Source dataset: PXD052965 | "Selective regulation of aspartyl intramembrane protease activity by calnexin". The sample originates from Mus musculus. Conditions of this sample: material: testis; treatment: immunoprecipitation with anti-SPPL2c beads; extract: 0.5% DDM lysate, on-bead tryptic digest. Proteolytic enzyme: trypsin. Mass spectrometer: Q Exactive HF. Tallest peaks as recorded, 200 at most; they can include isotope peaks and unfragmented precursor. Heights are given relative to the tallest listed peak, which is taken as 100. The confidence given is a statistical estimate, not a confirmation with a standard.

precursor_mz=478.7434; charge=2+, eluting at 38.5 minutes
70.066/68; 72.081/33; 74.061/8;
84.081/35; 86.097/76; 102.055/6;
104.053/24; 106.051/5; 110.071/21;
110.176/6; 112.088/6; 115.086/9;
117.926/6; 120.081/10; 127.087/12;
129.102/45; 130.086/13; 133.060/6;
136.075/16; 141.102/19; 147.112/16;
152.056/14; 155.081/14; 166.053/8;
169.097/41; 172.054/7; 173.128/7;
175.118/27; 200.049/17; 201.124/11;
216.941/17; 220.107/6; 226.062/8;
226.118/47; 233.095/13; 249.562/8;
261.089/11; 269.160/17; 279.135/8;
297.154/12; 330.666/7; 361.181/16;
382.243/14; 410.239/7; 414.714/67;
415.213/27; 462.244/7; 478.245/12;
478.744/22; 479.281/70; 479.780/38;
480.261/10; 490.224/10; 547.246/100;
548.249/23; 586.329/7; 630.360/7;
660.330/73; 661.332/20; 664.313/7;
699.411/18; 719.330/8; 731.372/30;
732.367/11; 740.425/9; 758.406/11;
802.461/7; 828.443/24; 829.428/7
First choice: AGPALGEGER
Assignment confidence: 0.99
Calculated mass: 955.4723 Da | Explained intensity: 55% | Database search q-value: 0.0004 | Precursor neutral mass: 955.472 Da | Order not shown by the fragments: A1-G2, G8-E9
Peak labels: 175.118 y1, 361.181 y3, 490.224 y4, 547.246 y5, 660.330 y6, 330.666 y6++, 731.372 y7, 414.714 y8++, 226.118 b3, 297.154 b4, 410.239 b5, 269.160 a4, 382.243 a5, 478.744 prec++, 127.087 int(GP-CO), 141.102 int(PA-CO), 155.081 int(GP), 169.097 int(PA), 70.066 immonium P, 86.097 immonium L/I, 102.055 immonium E, 112.088 immonium R-NH3, 415.213 y8++ isotope, 548.249 y5 isotope, 661.332 y6 isotope, 732.367 y7 isotope